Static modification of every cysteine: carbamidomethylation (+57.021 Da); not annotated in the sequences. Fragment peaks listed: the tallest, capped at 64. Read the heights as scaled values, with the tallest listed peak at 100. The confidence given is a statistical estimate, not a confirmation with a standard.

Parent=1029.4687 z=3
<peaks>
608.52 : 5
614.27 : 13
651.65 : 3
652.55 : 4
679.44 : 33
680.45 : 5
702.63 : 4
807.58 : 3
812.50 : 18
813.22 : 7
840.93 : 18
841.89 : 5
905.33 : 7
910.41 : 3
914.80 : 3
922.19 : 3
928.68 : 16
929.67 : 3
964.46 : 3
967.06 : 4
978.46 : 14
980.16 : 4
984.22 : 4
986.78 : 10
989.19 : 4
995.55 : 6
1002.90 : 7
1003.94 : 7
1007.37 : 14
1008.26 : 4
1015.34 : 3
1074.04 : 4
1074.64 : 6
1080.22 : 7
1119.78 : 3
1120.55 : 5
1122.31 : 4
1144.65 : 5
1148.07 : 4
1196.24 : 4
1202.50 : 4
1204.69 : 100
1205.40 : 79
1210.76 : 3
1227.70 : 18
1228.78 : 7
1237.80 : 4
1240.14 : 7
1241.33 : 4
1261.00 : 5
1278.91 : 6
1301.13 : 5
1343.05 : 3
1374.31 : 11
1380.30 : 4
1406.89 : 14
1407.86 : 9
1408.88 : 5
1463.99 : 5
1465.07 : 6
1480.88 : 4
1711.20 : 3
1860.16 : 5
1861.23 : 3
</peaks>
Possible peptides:
1) GLP[+15.9949]GPP[+15.9949]GAP[+15.9949]GPQGFQGPP[+15.9949]GEP[+15.9949]GEP[+15.9949]GGSGPMGPR (confidence 0.20)
2) GLP[+15.9949]GPP[+15.9949]GAP[+15.9949]GPQGFQGPP[+15.9949]GEP[+15.9949]GEPGGSGPM[+15.9949]GPR (confidence 0.10)
3) GLP[+15.9949]GPP[+15.9949]GAP[+15.9949]GPQGFQGPP[+15.9949]GEP[+15.9949]GEPGGSGP[+15.9949]MGPR (confidence 0.05)
4) something unlisted (confidence 0.65)
Positional isomers that this scan does not fully resolve.
Ion assignments, assuming the first:
608.52	b7
614.27	y6 or y13 2+
679.44	b8
680.45	b8 13C
812.50	y17 2+
840.93	y18 2+
905.33	y19 2+
928.68	y10 or b11-H2O
986.78	b21 2+
1007.37	y21 2+
1074.64	b12
1080.22	b23 2+
1119.78	y23 2+
1148.07	y24 2+
1204.69	y25 2+
1227.70	y13
1228.78	y13 13C
1240.14	y26 2+
1278.91	b14
1406.89	b15
1407.86	b15 13C
1463.99	b16
1465.07	b16 13C
1860.16	b20
1861.23	b20 13C

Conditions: Taxon: Mus musculus. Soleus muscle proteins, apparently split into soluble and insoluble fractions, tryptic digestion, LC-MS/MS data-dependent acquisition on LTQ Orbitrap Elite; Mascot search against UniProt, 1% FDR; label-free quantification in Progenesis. Sample conditions: strain: C57BL/6J; material: soleus muscle; treatment: hypergravity. Digest: trypsin. The peptides were measured on LTQ Orbitrap Elite. The fragment scans are low resolution (about ±0.5 m/z).